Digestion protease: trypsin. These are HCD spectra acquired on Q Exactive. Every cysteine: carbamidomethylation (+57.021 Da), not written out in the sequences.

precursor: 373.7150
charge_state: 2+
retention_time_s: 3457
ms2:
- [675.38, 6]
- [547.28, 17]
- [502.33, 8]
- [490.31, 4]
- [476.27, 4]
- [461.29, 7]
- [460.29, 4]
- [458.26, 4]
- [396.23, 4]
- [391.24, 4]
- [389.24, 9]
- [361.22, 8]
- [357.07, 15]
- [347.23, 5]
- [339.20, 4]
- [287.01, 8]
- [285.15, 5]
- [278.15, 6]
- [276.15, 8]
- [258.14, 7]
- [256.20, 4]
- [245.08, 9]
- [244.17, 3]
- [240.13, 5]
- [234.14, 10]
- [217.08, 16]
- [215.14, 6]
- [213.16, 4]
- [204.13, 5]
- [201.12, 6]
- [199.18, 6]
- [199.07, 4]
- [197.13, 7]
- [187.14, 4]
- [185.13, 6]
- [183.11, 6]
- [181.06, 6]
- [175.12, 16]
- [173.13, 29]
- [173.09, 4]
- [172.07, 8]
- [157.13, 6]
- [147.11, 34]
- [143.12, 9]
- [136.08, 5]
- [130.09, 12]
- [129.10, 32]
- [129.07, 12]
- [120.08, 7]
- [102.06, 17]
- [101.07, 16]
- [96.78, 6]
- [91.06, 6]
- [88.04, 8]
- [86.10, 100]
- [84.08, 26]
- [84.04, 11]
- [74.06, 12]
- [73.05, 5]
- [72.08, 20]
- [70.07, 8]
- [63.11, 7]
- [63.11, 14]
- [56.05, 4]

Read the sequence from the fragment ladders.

The 2+ precursor at m/z 373.7150 corresponds to a neutral mass of 745.415 Da.

y ions in order from the C-terminus, measured from water plus a proton (19.018):
y1 147.11: +128.09 = K
y2 278.15: +131.04 = M
y3 391.24: +113.09 = L/I
y4 490.31: +99.07 = V
y6 675.38: +185.07 = a gap, perhaps A + N, or G + Q
Final y -> MH+: 71.04 = A

So far the sequence reads A[185.07 Da]VLMK, with masses in place of the unread parts. Each L may be isoleucine.

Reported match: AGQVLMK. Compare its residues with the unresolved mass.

GQ weighs 185.080, for the gap of 185.07.
The peptide's calculated mass is 745.416 Da.

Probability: 99%
Annotated peaks:
- imm V, 72.08
- imm Q-NH3, 84.04
- imm K-NH3, 84.08
- imm L/I, 86.10
- a2, 101.07
- b2, 129.07
- y1-H2O, 129.10
- y1-NH3, 130.09
- y1, 147.11
- y2, 278.15
- internal GQV, 285.15
- y3, 391.24
- y4, 490.31
- y6, 675.38